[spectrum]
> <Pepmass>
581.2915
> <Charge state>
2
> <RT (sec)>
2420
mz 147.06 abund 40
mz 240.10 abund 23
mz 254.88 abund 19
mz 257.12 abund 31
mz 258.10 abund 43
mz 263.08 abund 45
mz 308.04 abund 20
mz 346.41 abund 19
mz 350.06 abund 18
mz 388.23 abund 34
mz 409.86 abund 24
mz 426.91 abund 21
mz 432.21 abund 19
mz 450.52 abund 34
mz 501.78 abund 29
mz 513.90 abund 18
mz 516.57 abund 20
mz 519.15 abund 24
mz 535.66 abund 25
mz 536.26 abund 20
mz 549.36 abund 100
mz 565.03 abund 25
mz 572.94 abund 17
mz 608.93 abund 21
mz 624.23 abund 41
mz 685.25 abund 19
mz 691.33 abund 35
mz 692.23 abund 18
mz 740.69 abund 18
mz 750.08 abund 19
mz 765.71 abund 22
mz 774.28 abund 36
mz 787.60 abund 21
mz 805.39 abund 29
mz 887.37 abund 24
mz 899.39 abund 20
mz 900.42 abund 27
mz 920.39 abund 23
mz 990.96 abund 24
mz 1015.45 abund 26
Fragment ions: 147.06 -> y1; 257.12 -> y2-H2O; 258.10 -> y2-NH3; 263.08 -> b2; 388.23 -> y3; 450.52 -> y7²⁺; 624.23 -> y5; 774.28 -> b6; 887.37 -> b7; 899.39 -> y7; 1015.45 -> b8
Candidate: M[+15.9949]DFQHVLQK
Reliability: secure
Mods: oxidation on M1; Elemental formula: C51H80N14O15S; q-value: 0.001; Protein: Glutaminase (glsA, D6GQT8); Protein positions: 1-9; Organism: Filifactor alocis; Precursor neutral mass: 1160.568 Da; Stretches of unproven order: M1-D2, F3-Q4, H5-V6

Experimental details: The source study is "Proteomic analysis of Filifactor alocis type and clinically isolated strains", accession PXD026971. The sample originates from Filifactor alocis. Plate-grown cells (FAA, anaerobic, 3 days) suspended in PBS, digested with PreOmics iST kit; nano-LC C18 (EASY-Spray) 110 min gradient, Orbitrap Fusion DDA, HCD ion trap MS/MS; pooled reference sample for Progenesis label-free quantification. Recorded for this sample: material: cells; medium: fastidious anaerobe agar; time: 3 days; extract: tryptic digest (PreOmics iST). Proteolysis: trypsin. How were the spectra acquired? On Orbitrap Fusion, using HCD. Fragment tolerance: 0.5 m/z.